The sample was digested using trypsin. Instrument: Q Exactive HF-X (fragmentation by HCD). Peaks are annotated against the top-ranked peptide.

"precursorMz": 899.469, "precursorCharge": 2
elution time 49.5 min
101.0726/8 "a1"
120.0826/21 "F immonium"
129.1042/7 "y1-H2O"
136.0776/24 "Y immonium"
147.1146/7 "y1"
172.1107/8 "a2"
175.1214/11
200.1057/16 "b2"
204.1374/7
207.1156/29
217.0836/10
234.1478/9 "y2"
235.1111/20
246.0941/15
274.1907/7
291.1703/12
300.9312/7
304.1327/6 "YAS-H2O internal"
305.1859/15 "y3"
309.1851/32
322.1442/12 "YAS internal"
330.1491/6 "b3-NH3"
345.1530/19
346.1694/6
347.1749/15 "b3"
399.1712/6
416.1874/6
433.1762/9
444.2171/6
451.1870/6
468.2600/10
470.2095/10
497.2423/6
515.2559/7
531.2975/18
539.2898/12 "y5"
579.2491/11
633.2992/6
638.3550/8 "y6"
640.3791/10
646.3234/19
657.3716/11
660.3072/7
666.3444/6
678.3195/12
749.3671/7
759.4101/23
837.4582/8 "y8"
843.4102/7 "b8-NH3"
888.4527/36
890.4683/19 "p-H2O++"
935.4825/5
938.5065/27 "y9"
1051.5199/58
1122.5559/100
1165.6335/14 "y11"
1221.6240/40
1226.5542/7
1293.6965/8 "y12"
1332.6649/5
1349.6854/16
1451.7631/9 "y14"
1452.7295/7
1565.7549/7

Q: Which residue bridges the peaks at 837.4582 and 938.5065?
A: It works out to 101.0483, which fits threonine (T) (residue mass 101.0477).

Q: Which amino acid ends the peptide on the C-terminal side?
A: Lysine [K].

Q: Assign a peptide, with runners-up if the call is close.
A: QAFSAQNITAQVAYASK
Conf.: probable, 90%

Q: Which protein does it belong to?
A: Diaminopimelate decarboxylase (lysA, A0AAW9KA19, Carnobacterium maltaromaticum), residues 53 to 69.